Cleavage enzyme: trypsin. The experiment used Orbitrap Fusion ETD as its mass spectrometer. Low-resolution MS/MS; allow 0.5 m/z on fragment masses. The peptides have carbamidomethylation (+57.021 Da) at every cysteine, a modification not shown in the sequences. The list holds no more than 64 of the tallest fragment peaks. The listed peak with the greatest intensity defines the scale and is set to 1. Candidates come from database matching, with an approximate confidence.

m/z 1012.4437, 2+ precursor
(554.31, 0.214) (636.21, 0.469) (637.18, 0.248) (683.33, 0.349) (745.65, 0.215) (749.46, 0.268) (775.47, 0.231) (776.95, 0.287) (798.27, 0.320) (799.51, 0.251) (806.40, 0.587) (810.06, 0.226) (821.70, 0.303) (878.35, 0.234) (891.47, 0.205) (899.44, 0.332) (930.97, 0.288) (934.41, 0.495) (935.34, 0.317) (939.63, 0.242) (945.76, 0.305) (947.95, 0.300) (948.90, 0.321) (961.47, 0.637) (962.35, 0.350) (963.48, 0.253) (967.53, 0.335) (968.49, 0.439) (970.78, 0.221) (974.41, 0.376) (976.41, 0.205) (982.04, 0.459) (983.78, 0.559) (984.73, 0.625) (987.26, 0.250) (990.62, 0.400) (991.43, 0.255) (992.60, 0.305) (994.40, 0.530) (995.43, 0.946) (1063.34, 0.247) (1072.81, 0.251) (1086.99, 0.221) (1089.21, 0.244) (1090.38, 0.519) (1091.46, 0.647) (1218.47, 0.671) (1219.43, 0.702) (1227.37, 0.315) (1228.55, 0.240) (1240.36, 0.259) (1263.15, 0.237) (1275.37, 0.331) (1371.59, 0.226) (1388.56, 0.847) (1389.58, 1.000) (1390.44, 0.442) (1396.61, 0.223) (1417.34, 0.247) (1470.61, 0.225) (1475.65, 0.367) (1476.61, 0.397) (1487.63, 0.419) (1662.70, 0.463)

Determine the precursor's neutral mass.
Taking the proton mass 1.00728 off the m/z and then multiplying by 2 gives 2022.873 Da.

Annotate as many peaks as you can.
ion	m/z
y6	636.21
y7 +L	749.46
y8 +G	806.40
y9 +Q	934.41
y10 +E	1063.34
y13 +EDY	1470.61
y16^2 +KYV	930.97
b4	554.31
b5 +E	683.33
b6 +D	798.27
b7 +Y	961.47
b8 +E	1090.38
b9 +Q	1218.47
b11 +GL	1388.56
b12 +S	1475.65
b16^2	939.63
b11-NH3	1371.59
y6+i	637.18
y9+i	935.34
b7+i	962.35
b12+i	1476.61

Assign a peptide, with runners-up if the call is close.
YKYVEDYEQGLSGETDQ
Assignment confidence: near certain

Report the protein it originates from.
P2X purinoceptor (P2rx4, Q9Z257), residues 372 to 388.

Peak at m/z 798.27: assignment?
At m/z 798.27: b6, corresponding to the first 6 residues (YKYVED), charge 1+.

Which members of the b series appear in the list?
b4, b5, b6, b7, b8, b9, b11, b12 and b16.